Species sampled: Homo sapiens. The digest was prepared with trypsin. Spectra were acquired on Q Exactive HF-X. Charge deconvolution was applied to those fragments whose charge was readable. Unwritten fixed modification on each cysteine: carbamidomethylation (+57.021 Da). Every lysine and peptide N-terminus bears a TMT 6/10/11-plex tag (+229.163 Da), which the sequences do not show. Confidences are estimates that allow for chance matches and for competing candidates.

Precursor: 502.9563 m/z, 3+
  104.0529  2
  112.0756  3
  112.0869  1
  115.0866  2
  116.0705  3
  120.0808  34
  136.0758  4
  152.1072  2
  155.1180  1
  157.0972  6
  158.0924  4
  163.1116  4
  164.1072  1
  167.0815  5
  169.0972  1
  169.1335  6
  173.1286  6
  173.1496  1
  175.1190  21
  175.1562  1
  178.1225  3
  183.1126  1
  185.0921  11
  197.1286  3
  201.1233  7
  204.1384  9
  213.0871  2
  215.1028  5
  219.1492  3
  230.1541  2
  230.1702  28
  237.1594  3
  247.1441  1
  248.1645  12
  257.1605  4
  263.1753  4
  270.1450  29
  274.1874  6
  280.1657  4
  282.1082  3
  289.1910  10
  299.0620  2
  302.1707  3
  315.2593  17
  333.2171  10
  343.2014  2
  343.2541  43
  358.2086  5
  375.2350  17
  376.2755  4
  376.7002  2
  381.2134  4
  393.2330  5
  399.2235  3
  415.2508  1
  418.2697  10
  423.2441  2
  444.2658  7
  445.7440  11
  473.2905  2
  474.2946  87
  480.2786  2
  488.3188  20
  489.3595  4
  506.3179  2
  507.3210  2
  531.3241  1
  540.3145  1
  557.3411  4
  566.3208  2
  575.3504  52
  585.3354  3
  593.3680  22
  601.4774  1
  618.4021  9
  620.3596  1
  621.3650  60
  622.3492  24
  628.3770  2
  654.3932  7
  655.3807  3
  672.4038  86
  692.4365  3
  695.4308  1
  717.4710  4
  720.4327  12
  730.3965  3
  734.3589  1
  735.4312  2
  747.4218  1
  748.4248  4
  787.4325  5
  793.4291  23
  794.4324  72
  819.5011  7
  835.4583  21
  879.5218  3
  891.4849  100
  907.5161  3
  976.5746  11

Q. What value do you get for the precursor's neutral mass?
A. (m/z − 1.00728) × 3 = 1505.847 Da.

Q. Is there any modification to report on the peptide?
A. No reportable modification.

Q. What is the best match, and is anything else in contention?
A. IMFVDPSLTVR (very strong)

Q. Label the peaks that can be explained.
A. 175.12: y1 | 274.19: y2 | 375.24: y3 | 488.32: y4 | 575.35: y5 | 672.40: y6 | 787.43: y7 | 343.25: b1 | 474.29: b2 | 621.37: b3 | 720.43: b4 | 835.46: b5 | 158.09: y1-NH3 | 257.16: y2-NH3 | 358.21: y3-NH3 | 557.34: y5-H2O | 654.39: y6-H2O | 655.38: y6-NH3 | 315.26: a1 | 593.37: a3 | 692.44: a4 | 157.10: int. PS-CO | 167.08: int. PS-H2O | 173.13: int. SL-CO | 183.11: int. SL-H2O | 185.09: int. PS | 201.12: int. SL | 213.09: int. DP | 215.10: int. VD | 219.15: int. FV-CO | 247.14: int. FV | 302.17: int. SLT | 399.22: int. PSLT | 104.05: Imm-M | 112.09: Imm-R-NH3 | 120.08: Imm-F | 230.17: intact tag

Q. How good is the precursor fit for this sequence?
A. Calc. m/z 502.9566, error -0.5 ppm.

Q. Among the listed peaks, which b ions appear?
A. b1, b2, b3, b4 and b5.